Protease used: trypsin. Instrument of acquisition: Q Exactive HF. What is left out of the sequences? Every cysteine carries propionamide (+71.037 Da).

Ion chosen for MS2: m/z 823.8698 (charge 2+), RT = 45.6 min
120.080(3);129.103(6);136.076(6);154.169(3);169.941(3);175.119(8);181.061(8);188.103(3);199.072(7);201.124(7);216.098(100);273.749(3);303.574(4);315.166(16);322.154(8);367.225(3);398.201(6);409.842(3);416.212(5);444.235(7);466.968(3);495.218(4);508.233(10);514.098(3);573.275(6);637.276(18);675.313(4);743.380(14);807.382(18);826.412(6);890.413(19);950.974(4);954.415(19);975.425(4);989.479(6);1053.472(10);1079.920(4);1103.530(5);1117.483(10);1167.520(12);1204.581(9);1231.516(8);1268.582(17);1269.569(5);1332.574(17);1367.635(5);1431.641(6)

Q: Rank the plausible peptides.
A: SQVTNYM(ox)GIEWM(ox)R [0.99]

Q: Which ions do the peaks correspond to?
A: b2 (216.10), y7 (954.42), y7-CH4SO (890.41), y6 (807.38), y4 (637.28), y10 (1332.57), b3 (315.17), y6-CH4SO (743.38), y9-CH4SO (1167.52), y8 (1117.48), y3 (508.23), y1 (175.12), y9 (1231.52), y2 (322.15), y3-CH4SO (444.24), b2-NH3 (199.07), internal VT (201.12), immonium Y (136.08), y4-CH4SO (573.28), y11 (1431.64), b4-H2O (398.20), y11-CH4SO (1367.64), b4 (416.21), b6-H2O (675.31), a2 (188.10)

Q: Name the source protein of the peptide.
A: Glycine amidinotransferase, mitochondrial (GATM, Q2HJ74), residues 270 to 282; number of other genes with the same peptide: 1.

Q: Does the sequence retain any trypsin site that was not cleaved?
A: There are none.

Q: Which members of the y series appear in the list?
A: y1, y2, y3, y4, y6, y7, y8, y9, y10 and y11.

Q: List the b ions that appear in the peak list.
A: b2, b3 and b4.